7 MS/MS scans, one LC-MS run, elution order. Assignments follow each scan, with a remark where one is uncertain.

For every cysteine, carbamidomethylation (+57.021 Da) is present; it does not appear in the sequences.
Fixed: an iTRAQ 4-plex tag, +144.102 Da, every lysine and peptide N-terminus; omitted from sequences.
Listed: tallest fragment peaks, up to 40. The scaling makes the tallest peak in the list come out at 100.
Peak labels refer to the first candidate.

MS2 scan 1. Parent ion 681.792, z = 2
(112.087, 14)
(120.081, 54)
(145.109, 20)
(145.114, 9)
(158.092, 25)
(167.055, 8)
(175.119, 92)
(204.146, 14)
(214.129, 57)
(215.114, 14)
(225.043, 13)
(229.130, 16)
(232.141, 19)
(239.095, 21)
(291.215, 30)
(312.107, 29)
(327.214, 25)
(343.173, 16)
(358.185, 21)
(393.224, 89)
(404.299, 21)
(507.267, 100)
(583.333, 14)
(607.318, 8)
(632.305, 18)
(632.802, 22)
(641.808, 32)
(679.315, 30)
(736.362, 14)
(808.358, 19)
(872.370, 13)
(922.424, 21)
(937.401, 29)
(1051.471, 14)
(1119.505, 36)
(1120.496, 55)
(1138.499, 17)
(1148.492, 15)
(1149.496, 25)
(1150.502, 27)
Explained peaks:
m/z 175.119: y1 +R
m/z 232.141: y2 +G
m/z 507.267: y5 +GAF
m/z 679.315: y7 +GD
m/z 808.358: y8 +E
m/z 937.401: y9 +E
m/z 312.107: b1 +S(+79.97)
m/z 158.092: y1-17
m/z 214.129: y2-18
m/z 215.114: y2-17
m/z 327.214: b2-98
m/z 632.305: prec-98(2+)
m/z 112.087: imm. R-17
m/z 120.081: imm. F
m/z 145.109: intact tag
m/z 632.802: prec-98(2+) iso1
Assignment: S(+79.97)IEEGDGAFGR via the M+1 peak
Probability correct: 99%

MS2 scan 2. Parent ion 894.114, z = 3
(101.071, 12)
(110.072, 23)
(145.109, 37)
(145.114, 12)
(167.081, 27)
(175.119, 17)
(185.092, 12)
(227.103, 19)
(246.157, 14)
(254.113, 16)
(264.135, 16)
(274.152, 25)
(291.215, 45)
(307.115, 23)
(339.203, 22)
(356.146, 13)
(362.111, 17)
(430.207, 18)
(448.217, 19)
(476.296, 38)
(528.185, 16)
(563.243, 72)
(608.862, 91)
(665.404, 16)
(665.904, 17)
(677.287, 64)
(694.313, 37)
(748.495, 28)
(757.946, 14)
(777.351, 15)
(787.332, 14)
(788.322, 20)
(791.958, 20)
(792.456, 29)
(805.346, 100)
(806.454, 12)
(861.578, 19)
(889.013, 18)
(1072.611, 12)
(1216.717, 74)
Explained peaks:
m/z 291.215: y1 +K
m/z 476.296: y3 +GQ
m/z 748.495: y4 +K
m/z 861.578: y5 +L
m/z 1216.717: y8 +PEE
m/z 608.862: y8(2+)
m/z 665.404: y9(2+) +L
m/z 274.152: b1 +E
m/z 448.217: b3 +SS
m/z 563.243: b4 +D
m/z 677.287: b5 +N
m/z 805.346: b6 +Q
m/z 791.958: y12-98(2+)
m/z 889.013: y14-98(2+)
m/z 430.207: b3-18
m/z 787.332: b6-18
m/z 788.322: b6-17
m/z 246.157: a1
m/z 777.351: a6
m/z 167.081: int. PS-18
m/z 185.092: int. PS
m/z 227.103: int. PE
m/z 356.146: int. PEE
m/z 362.111: int. PPS(+79.97)
m/z 101.071: imm. Q
m/z 145.109: intact tag
m/z 665.904: y9(2+) iso1
m/z 792.456: y12-98(2+) iso1
Assignment: ESSDNQPPS(+79.97)PSLPEELKGQK via the M+1 peak
Probability correct: 75%
Other contenders: ESSDNQPPSPS(+79.97)LPEELKGQK via the M+1 peak, 25%

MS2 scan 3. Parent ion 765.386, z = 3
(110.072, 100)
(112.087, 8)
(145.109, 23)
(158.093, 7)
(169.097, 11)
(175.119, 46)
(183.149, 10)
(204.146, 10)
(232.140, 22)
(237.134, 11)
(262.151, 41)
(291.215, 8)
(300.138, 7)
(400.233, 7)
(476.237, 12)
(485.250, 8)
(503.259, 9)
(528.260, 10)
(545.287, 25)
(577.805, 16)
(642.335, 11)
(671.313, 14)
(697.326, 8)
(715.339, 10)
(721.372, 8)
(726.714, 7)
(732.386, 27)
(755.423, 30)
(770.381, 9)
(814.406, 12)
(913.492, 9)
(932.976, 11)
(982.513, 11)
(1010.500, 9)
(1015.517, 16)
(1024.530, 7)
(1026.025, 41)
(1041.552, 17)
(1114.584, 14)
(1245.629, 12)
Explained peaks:
m/z 175.119: y1 +R
m/z 545.287: y5
m/z 755.423: y7 +PL
m/z 913.492: y9 +GT
m/z 1041.552: y10 +Q
m/z 232.140: b1 +S
m/z 158.093: y1-17
m/z 528.260: y5-17
m/z 1024.530: y10-17
m/z 932.976: y18-98(2+)
m/z 982.513: y19-98(2+)
m/z 400.233: b3-98
m/z 642.335: b6-98
m/z 577.805: b10-98(2+)
m/z 204.146: a1
m/z 732.386: prec-98(3+)
m/z 300.138: int. PAM
m/z 112.087: imm. R-17
m/z 145.109: intact tag
Assignment: SVS(+79.97)NGALRQDQGTPLPAMAR via the M+1 peak
Probability correct: 90%

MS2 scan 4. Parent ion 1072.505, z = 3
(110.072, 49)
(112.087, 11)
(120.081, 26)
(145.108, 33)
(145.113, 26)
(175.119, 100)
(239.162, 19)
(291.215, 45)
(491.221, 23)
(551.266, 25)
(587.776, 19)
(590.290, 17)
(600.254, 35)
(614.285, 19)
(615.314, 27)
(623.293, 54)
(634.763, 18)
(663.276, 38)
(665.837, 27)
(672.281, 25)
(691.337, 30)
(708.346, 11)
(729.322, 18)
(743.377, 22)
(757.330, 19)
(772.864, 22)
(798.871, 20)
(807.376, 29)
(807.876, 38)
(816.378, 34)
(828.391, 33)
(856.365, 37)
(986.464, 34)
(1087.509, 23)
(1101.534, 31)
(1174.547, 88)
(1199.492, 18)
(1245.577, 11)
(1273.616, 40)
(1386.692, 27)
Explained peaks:
m/z 175.119: y1 +R
m/z 491.221: y4 +NSD
m/z 590.290: y5 +V
m/z 691.337: y6 +T
m/z 828.391: y7 +H
m/z 986.464: y9 +GT
m/z 1087.509: y10 +T
m/z 1174.547: y11 +S
m/z 587.776: y11(2+)
m/z 1273.616: y12 +V
m/z 1386.692: y13 +L
m/z 743.377: y14(2+) +V
m/z 1199.492: b9
m/z 600.254: b9(2+)
m/z 672.281: b11(2+) +SG
m/z 757.330: b13(2+) +IG
m/z 615.314: b4-98
m/z 1101.534: b9-98
m/z 551.266: b9-98(2+)
m/z 634.763: b10-18(2+)
m/z 1245.577: b11-98
m/z 623.293: b11-98(2+)
m/z 663.276: b11-18(2+)
m/z 708.346: b13-98(2+)
m/z 772.864: b14-98(2+)
m/z 816.378: b15-98(2+)
m/z 856.365: b15-18(2+)
m/z 110.072: imm. H
m/z 112.087: imm. R-17
m/z 145.108: intact tag
Assignment: MRNS(+79.97)QSGVDSGIGESVLVSTGTHTVNSDR via the M+1 peak
Probability correct: 80%
Other contenders: MRNSQS(+79.97)GVDSGIGESVLVSTGTHTVNSDR via the M+1 peak, 20%

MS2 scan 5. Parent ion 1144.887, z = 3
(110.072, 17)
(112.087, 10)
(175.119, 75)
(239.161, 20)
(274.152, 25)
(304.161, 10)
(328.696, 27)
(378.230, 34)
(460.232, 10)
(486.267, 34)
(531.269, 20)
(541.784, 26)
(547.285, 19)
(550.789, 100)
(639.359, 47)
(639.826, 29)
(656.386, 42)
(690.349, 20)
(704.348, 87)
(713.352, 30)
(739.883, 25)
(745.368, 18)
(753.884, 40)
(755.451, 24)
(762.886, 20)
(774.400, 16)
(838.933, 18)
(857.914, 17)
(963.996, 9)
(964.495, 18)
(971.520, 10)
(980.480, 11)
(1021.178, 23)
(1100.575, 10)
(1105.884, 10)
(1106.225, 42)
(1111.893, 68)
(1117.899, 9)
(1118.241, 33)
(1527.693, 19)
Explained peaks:
m/z 175.119: y1 +R
m/z 304.161: y2 +E
m/z 656.386: y5 +PVR
m/z 328.696: y5(2+)
m/z 755.451: y6 +V
m/z 378.230: y6(2+)
m/z 971.520: y8 +SE
m/z 486.267: y8(2+)
m/z 1100.575: y9 +E
m/z 550.789: y9(2+)
m/z 857.914: y16(2+)
m/z 963.996: y18(2+) +VI
m/z 274.152: b1 +E
m/z 460.232: b2 +W
m/z 531.269: b3 +A
m/z 774.400: b5 +SR
m/z 639.359: y5-17
m/z 541.784: y9-18(2+)
m/z 1527.693: y14-17
m/z 980.480: b7-98
m/z 547.285: b8-98(2+)
m/z 639.826: b10-98(2+)
m/z 704.348: b11-98(2+)
m/z 753.884: b12-98(2+)
m/z 838.933: b14-98(2+)
m/z 1111.893: prec-98(3+)
m/z 110.072: imm. H
m/z 112.087: imm. R-17
m/z 964.495: y18(2+) iso1
Assignment: EWASRHS(+79.97)LGQEVIGIGGSQDESEVPVRER via the M+1 peak
Probability correct: 75%
Other contenders: EWAS(+79.97)RHSLGQEVIGIGGSQDESEVPVRER via the M+1 peak, 15%; EWASRHSLGQEVIGIGGS(+79.97)QDESEVPVRER via the M+1 peak, 5%

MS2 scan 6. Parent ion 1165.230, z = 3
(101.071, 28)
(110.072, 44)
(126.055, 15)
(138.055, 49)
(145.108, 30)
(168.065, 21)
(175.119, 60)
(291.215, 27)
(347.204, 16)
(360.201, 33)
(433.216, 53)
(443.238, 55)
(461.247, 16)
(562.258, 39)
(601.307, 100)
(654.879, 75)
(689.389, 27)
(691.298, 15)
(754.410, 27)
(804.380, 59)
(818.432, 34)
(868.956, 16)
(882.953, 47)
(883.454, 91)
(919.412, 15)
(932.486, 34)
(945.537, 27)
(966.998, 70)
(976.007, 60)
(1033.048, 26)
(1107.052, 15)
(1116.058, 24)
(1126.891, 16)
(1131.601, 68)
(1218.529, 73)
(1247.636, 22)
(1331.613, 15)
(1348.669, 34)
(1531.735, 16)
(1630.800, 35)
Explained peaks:
m/z 175.119: y1 +R
m/z 433.216: y4 +GNS
m/z 562.258: y5 +E
m/z 691.298: y6 +E
m/z 804.380: y7 +I
m/z 919.412: y8 +D
m/z 1218.529: y11 +GNQ
m/z 1331.613: y12 +L
m/z 1531.735: y14 +SL
m/z 1630.800: y15 +V
m/z 654.879: b9(2+)
m/z 689.389: b10-98(2+)
m/z 818.432: b12-98(2+)
m/z 882.953: b13-98(2+)
m/z 932.486: b14-98(2+)
m/z 976.007: b15-98(2+)
m/z 101.071: imm. Q
m/z 145.108: intact tag
m/z 883.454: b13-98(2+) iso1
Assignment: SGYTLVRKDS(+79.97)EEEVSLLGNQDIEEGNSR via the M+1 peak
Probability correct: 85%
Other contenders: S(+79.97)GYTLVRKDSEEEVSLLGNQDIEEGNSR via the M+1 peak, 10%

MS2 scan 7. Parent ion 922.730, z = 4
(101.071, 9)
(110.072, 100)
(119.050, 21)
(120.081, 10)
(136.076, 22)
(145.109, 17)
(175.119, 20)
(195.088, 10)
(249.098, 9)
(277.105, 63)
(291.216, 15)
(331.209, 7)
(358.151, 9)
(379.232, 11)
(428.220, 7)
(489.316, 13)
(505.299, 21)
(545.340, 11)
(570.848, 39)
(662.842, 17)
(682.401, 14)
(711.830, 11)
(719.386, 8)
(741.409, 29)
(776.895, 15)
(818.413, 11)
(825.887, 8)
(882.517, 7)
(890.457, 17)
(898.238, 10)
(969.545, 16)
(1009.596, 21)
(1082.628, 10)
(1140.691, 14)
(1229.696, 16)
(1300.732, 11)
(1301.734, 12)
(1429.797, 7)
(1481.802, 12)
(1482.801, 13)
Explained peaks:
m/z 175.119: y1 +R
m/z 545.340: y5
m/z 682.401: y6 +H
m/z 882.517: y8 +SL
m/z 969.545: y9 +S
m/z 1082.628: y10 +L
m/z 1229.696: y11 +F
m/z 1300.732: y12 +A
m/z 428.220: b4(2+)
m/z 711.830: b9(2+)
m/z 825.887: b11(2+) +LD
m/z 379.232: b4-98(2+)
m/z 662.842: b9-98(2+)
m/z 719.386: b10-98(2+)
m/z 776.895: b11-98(2+)
m/z 101.071: imm. Q
m/z 110.072: imm. H
m/z 120.081: imm. F
m/z 136.076: imm. Y
m/z 145.109: intact tag
m/z 1301.734: y12 iso1
Assignment: KRS(+79.97)DSSTYELDTIQQHQAFLSSLHASVLR via the M+2 peak
Probability correct: 75%
Other contenders: KRS(+79.97)DSSTYELDTIQQHQ(+0.98)AFLSSLHASVLR via the M+1 peak, 5%; something unlisted, 20%

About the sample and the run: Sampled organism(s): Mus musculus. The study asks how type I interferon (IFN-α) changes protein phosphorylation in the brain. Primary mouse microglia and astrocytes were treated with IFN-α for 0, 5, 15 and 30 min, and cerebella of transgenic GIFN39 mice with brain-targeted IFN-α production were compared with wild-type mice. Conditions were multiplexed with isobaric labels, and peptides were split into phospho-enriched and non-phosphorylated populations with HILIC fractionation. The sample: material: primary astrocytes; extract: singly phosphorylated peptides; fraction: 2. Proteins were subjected to digestion with trypsin. Spectra from Q Exactive.